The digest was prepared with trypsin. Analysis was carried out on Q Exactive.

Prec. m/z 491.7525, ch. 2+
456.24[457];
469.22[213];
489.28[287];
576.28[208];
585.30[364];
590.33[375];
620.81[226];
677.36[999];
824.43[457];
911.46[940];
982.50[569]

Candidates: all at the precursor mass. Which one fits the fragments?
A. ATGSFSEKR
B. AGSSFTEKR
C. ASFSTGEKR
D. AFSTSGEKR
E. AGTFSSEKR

C, peptide ASFSTGEKR.

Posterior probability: 0.99
Annotated peaks:
677.36 → y6
911.46 → y8
982.50 → prec
824.43 → y7
456.24 → y8(2+)
590.33 → y5
489.28 → y4